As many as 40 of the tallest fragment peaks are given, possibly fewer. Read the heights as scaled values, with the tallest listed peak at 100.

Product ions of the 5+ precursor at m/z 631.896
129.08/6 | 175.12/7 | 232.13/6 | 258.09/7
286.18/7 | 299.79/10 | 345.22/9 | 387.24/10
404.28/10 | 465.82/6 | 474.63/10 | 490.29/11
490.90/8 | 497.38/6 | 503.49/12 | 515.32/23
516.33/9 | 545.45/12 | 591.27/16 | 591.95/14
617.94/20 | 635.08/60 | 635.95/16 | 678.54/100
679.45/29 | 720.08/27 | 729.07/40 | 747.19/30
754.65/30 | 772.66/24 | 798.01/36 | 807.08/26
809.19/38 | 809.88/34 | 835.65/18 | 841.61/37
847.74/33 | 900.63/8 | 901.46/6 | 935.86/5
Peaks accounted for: y1 = 175.12 | y2 = 232.13 | y3 = 345.22 | y5 = 545.45 | y8 2+ = 490.29 | y10 2+ = 591.27 | y11 2+ = 635.08 | y12 2+ = 678.54 | y13 2+ = 729.07 | y14 2+ = 772.66 | y20 3+ = 747.19 | y22 3+ = 809.19 | y23 3+ = 847.74 | b2 = 286.18 | b3 = 387.24 | b4 = 515.32 | b12 2+ = 720.08 | b4-H2O = 497.38 | b14-H2O 2+ = 798.01 | a1 = 129.08 | b14 2+ or y15-H2O 2+ = 807.08 | b15-H2O 2+ or y23-H2O 3+ = 841.61 | b4 isotope = 516.33
Interpretation: RETQTDSVSRYDSSSTSSSDRYDSLLGR
Estimated confidence: firm
Close rivals: n/a
Molecular formula: C126H203N41O54
Theoretical neutral mass: 3154.4399 Da
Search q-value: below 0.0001
Source protein: Protein phosphatase 1 regulatory subunit 12A (Ppp1r12a, Q9DBR7)

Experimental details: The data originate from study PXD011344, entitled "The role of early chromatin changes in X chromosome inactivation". Material from Mus musculus was analysed. Experimental condition: strain: TX1072 female embryonic stem cell line or derived clone; material: embryonic stem cell nuclear extract; extract: anti-FLAG immunoprecipitation, on-bead digest. The enzyme used for digestion was trypsin. Fragment spectra were generated by HCD and measured on Orbitrap Fusion. Fragment m/z values are accurate only to about 0.5.